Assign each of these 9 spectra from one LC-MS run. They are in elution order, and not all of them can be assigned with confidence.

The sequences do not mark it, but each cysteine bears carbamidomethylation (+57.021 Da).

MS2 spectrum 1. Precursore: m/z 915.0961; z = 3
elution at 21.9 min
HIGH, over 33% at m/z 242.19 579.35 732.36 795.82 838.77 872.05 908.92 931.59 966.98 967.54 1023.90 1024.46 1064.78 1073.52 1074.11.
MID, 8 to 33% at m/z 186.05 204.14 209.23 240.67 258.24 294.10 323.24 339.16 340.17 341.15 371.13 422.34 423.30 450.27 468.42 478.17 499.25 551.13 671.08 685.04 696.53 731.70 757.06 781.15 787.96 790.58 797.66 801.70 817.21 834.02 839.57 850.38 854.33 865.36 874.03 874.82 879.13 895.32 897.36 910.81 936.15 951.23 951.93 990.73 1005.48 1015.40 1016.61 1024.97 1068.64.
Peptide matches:
1. EPIQEVNADANVGSGKPGEENEHHGK with an M+1 precursor (prob. 0.98)
Ions assigned: 186.05 = y2-18 | 204.14 = y2 | 341.15 = y3 | 450.27 = b4-18 | 468.42 = b4 | 478.17 = y4 | 579.35 = b5-18 | 696.53 = b6 | 731.70 = y14^2+ | 801.70 = b23^3+ or y23^3+ | 838.77 = y16^2+ | 850.38 = y7 | 854.33 = b17^2+ | 872.05 = y25^3+ | 908.92 = parent-18^3+ | 931.59 = y18^2+ | 966.98 = y19^2+ | 1024.46 = y20^2+ | 1068.64 = b21^2+ | 1073.52 = y21^2+

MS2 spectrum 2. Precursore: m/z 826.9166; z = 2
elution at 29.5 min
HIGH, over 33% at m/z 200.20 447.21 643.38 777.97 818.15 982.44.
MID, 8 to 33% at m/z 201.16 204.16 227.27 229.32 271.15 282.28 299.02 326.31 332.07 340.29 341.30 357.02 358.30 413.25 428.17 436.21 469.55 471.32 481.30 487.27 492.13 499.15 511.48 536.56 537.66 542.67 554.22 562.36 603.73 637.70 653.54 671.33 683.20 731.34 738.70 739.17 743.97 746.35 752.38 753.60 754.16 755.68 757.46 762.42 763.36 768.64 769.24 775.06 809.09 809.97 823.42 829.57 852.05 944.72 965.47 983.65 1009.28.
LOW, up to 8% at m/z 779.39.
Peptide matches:
1. EVAQAATPQNPVN[+0.9840]QGK (prob. 0.90)
Ions assigned: 204.16 = y2 | 332.07 = y3 | 428.17 = b4 | 447.21 = y4 | 471.32 = a5 | 481.30 = b5-18 | 499.15 = b5 | 643.38 = y6 | 671.33 = b7 | 757.46 = y7 | 762.42 = y15^2+ | 818.15 = parent-18^2+ | 965.47 = y9-17 | 982.44 = y9

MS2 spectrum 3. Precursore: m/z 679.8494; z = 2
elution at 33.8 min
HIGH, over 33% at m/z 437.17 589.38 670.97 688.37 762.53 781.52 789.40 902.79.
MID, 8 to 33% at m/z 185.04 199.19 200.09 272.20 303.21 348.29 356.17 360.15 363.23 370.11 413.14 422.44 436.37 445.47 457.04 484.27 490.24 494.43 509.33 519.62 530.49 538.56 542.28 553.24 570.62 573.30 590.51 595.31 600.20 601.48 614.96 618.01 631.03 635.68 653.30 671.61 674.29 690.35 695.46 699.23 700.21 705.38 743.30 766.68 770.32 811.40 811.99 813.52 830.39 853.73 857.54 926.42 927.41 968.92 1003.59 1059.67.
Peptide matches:
1. PSGNTLTVPETSR (prob. 0.99)
Ions assigned: 185.04 = b2 | 356.17 = b4 | 363.23 = y3 | 457.04 = b5 | 553.24 = b6-17 | 589.38 = y5 | 590.51 = y5 isotope | 653.30 = b7-18 | 670.97 = parent-18^2+ | 688.37 = y6 | 770.32 = b8 | 789.40 = y7 | 902.79 = y8 | 1003.59 = y9

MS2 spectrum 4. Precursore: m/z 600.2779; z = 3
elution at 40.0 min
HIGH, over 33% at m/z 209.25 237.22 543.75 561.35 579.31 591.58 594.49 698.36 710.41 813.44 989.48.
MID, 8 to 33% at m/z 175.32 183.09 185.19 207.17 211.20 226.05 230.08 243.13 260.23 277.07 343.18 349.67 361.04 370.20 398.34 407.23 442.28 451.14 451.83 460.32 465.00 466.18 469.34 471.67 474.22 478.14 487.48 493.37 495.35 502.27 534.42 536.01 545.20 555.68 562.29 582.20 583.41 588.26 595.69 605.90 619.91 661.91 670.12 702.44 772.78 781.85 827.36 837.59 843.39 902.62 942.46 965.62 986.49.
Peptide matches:
1. HVDNIMFEN[+0.9840]HTVADR (prob. 0.99)
Ions assigned: 209.25 = a2 | 237.22 = b2 | 343.18 = y3-18 | 407.23 = y7^2+ | 442.28 = y4-18 | 460.32 = y4 | 471.67 = y8^2+ | 545.20 = y9^2+ | 561.35 = y5 | 579.31 = b5 | 594.49 = parent-18^3+ | 619.91 = b10^2+ | 698.36 = y6 | 710.41 = b6 | 781.85 = y13^2+ | 813.44 = y7 | 942.46 = y8 | 986.49 = b8

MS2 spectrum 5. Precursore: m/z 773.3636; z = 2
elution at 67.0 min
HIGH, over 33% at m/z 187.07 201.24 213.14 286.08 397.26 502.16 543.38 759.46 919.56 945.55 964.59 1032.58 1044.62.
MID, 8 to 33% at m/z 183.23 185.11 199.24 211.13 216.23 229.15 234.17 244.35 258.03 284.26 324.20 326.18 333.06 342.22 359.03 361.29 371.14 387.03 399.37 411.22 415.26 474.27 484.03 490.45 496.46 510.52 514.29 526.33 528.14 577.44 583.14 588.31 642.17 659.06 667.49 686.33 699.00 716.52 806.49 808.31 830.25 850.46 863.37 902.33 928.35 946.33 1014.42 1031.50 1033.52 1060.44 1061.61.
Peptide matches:
1. DPECVNN[+0.9840]LLEVSR (prob. 0.80)
2. DPECVN[+0.9840]NLLEVSR (prob. 0.20)
Ions assigned (top candidate): 185.11 = a2 | 213.14 = b2 | 324.20 = b3-18 | 342.22 = b3 | 361.29 = y3 | 474.27 = a4 | 490.45 = y4 | 502.16 = b4 | 667.49 = y11^2+ | 716.52 = y6 | 830.25 = b7 | 945.55 = y8 | 1044.62 = y9

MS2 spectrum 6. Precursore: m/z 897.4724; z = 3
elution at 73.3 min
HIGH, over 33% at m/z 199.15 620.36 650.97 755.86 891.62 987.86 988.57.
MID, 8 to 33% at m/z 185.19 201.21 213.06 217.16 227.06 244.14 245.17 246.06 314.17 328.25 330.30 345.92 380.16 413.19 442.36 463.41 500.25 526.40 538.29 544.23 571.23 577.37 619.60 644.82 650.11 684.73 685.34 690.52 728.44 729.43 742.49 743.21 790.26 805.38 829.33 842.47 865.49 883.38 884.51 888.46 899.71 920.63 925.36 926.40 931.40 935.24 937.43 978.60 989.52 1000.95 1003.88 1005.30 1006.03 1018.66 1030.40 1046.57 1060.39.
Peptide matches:
1. RAPQGGGGEDRELGLALQEALEPAVR with an M+1 precursor (prob. 0.55)
Ions assigned: 328.25 = y3-17 | 442.36 = y4 | 463.41 = b10^2+ | 571.23 = y5 | 805.38 = y15^2+ | 883.38 = y16^2+ | 884.51 = y8 | 891.62 = parent-18^3+ | 925.36 = b10 | 926.40 = b10 isotope | 1003.88 = b20^2+ | 1005.30 = y18^2+ | 1060.39 = b21^2+

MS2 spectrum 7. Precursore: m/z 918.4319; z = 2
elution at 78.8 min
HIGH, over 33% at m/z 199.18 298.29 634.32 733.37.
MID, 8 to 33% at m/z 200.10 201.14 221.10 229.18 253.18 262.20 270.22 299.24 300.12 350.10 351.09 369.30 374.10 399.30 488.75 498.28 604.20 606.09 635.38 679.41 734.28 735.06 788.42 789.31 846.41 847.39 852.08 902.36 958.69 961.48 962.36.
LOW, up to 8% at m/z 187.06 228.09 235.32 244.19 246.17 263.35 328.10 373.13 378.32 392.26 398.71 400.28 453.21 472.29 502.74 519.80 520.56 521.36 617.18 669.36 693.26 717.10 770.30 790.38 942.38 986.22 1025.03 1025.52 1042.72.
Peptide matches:
1. VVVAEN[+0.9840]FDDIVNEEDK (prob. 0.75)
2. VVVAENFDDIVN[+0.9840]EEDK (prob. 0.15)
Ions assigned (top candidate): 199.18 = b2 | 244.19 = y2-18 | 262.20 = y2 | 270.22 = a3 | 298.29 = b3 | 369.30 = b4 | 373.13 = y3-18 | 374.10 = y3-17 | 498.28 = b5 | 617.18 = y5-17 | 634.32 = y5 | 635.38 = y5 isotope | 733.37 = y6 | 734.28 = y6 isotope | 846.41 = y7 | 961.48 = y8

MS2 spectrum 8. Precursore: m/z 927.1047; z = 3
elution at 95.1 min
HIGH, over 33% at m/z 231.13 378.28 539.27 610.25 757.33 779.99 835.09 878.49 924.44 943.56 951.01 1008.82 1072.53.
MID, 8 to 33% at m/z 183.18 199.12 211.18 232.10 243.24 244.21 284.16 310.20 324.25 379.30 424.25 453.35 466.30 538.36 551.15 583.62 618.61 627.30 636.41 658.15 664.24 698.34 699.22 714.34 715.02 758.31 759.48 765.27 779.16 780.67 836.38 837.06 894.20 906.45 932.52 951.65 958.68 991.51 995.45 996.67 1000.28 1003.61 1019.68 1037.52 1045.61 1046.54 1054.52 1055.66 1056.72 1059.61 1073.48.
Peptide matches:
1. ETGQEHELIESMPLLEWFAN[+0.9840]NYK (prob. 0.85)
2. ETGQEHELIESMPLLEWFANN[+0.9840]YK (prob. 0.15)
Ions assigned (top candidate): 231.13 = b2 | 310.20 = y2 | 424.25 = y3 | 539.27 = y4 | 610.25 = y5 | 627.30 = b11^2+ | 698.34 = y11^2+ | 757.33 = y6 | 906.45 = b8-18 | 924.44 = b8 | 943.56 = y7 | 1037.52 = b9 | 1054.52 = y8-18 | 1055.66 = y8-18 isotope | 1072.53 = y8 | 1073.48 = y8 isotope

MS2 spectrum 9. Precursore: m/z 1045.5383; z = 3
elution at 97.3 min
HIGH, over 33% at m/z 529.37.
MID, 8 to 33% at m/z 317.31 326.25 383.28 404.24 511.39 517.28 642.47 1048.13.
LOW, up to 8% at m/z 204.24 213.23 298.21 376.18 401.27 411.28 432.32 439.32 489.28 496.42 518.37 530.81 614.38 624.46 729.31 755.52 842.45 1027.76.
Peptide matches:
1. VIGQ[+0.9840]SKHPSLADRDSMPYTNAVVHEILR (prob. 0.50)
2. VIGQSKHPSLADRDSMPYTN[+0.9840]AVVHEILR (prob. 0.30)
Ions assigned (top candidate): 213.23 = b2 | 376.18 = b7^2+ | 383.28 = y3-18 | 401.27 = y3 | 614.38 = b6

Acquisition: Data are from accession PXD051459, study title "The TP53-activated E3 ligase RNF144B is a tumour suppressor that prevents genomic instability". The specimen is from Mus musculus. Conditions of this sample: material: oncogene-expressing (E1A, HRas G12V) mouse embryonic fibroblasts; genotype: Rnf144b knockdown (shRNA); medium: DMEM with 10% FBS. The peptides come from proteins digested with trypsin. Which instrument and fragmentation? Orbitrap Eclipse and HCD. Low-resolution MS/MS; allow 0.5 m/z on fragment masses.